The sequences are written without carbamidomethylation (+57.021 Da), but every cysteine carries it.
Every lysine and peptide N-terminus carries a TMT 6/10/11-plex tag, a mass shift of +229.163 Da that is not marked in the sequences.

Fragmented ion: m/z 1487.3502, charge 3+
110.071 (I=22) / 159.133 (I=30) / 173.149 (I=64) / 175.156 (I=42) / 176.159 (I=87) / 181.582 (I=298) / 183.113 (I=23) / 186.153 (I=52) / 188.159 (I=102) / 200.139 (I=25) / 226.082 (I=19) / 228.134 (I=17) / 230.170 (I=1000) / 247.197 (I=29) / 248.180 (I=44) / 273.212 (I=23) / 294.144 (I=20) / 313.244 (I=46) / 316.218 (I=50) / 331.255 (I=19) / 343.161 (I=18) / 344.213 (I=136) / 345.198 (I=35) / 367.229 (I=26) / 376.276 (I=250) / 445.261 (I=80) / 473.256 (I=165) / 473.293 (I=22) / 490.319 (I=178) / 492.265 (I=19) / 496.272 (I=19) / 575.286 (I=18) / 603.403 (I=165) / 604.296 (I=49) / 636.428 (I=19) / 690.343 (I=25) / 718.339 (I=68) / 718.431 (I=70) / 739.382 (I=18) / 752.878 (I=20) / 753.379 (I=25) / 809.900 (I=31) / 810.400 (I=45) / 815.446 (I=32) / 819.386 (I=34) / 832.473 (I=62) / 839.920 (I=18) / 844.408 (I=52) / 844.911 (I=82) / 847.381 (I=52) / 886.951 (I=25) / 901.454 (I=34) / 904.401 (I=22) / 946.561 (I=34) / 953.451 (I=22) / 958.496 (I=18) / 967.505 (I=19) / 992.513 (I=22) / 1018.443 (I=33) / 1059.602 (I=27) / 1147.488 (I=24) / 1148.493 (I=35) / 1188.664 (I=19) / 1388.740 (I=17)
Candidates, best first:
1. NEMNEGNEKNS(+79.97)ILS(+79.97)QTVS(+79.97)LNGDAEQNINDINK 0.45
2. NEMNEGNEKNS(+79.97)ILSQT(+79.97)VS(+79.97)LNGDAEQNINDINK 0.25
3. NEMNEGNEKNS(+79.97)ILS(+79.97)QT(+79.97)VSLNGDAEQNINDINK 0.25
These differ only in where the modification sits.
Organism: Plasmodium falciparum; Observed mass: 4459.029 Da
Marked peaks, taking the likeliest candidate:
  230.170 intact tag
  316.218 a1
  343.161 internal IND
  344.213 b1
  376.276 y1
  445.261 a2
  473.256 b2
  473.293 y2-NH3
  490.319 y2
  603.403 y3
  604.296 b3
  690.343 a4
  718.339 b4
  718.431 y4
  752.878 b9++
  753.379 b9++ M+1
  809.900 b10++
  810.400 b10++ M+1
  815.446 y5-NH3
  819.386 a5
  832.473 y5
  844.408 b11-H3PO4++
  844.911 b11-H3PO4++ M+1
  847.381 b5
  904.401 b6
  1018.443 b7
  1059.602 y7
  1147.488 b8

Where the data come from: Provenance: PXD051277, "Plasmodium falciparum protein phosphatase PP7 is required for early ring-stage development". Biological source: Plasmodium falciparum 3D7. The sample: strain: 3D7 DiCre PP7-HA:loxP; material: schizonts (saponin-lysed parasite pellet); medium: RPMI 1640 with Albumax II in human erythrocytes; extract: SMOAC phosphopeptide enrichment, basic reversed-phase fractionation; tmt channels: vehicle (DMSO) vs rapamycin-induced PP7 disruption, 5 each; fraction: fraction 4. The protease here was trypsin. Note that the data were acquired on Orbitrap Eclipse with HCD fragmentation.